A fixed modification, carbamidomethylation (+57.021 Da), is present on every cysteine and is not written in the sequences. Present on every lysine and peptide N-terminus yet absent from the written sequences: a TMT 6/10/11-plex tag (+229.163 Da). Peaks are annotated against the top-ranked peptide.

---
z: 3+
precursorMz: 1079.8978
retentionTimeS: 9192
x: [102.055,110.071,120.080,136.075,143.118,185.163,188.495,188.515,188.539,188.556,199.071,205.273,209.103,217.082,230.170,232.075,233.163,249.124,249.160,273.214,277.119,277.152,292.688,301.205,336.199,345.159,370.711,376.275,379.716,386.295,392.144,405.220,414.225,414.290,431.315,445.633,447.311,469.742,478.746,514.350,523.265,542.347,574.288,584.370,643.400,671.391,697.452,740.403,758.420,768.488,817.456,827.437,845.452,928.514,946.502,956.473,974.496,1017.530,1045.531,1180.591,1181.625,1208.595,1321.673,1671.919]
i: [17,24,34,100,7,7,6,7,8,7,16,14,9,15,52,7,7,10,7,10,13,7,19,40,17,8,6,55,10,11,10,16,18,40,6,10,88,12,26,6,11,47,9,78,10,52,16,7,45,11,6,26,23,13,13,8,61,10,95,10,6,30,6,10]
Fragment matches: 376.275 is y1+, 447.311 is y2+, 584.370 is y3+, 292.688 is y3++, 697.452 is y4+, 768.488 is y5+, 928.514 is y6+, 301.205 is b1+, 414.290 is b2+, 542.347 is b3+, 671.391 is b4+, 758.420 is b5+, 845.452 is b6+, 974.496 is b7+, 1045.531 is b8+, 1208.595 is b9+, 1321.673 is b10+, 827.437 is b6-H2O+, 273.214 is a1+, 386.295 is a2+, 514.350 is a3+, 643.400 is a4+, 817.456 is a6+, 946.502 is a7+, 1017.530 is a8+, 1180.591 is a9+, 199.071 is int(ES-H2O), 209.103 is int(HA), 217.082 is int(ES), 232.075 is int(CA), 249.124 is int(FE-CO), 249.160 is int(YL-CO), 277.119 is int(FE), 277.152 is int(YL), 345.159 is int(LCA), 392.144 is int(FED), 102.055 is E immonium, 110.071 is H immonium, 120.080 is F immonium, 136.075 is Y immonium, 230.170 is intact tag
Putative peptide: ALQESSEAYLVGLFEDTNLCAIHAK - secure
Molecular formula: C138[13C]8H231N33[15N]2O45S
Calculated mass: 3236.6793 Da
Precursor mass error: -2.4 ppm
Cleavages seen: 16 of 24
Species: Sparus aurata
Order not shown by the fragments: V11-L19

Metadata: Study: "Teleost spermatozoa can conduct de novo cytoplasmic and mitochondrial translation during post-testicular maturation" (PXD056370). The biological source of the sample is Sparus aurata. The study asks whether gilthead seabream spermatozoa synthesise proteins during post-testicular maturation. Germ cells and spermatozoa at successive stages (testicular haploid germ cells, intratesticular, excurrent duct and ejaculated sperm) were compared by TMT quantitative proteomics, complemented by in vitro incubation, motility assays and polysome profiling. Digestion of the proteins employed trypsin. Fragmentation by HCD.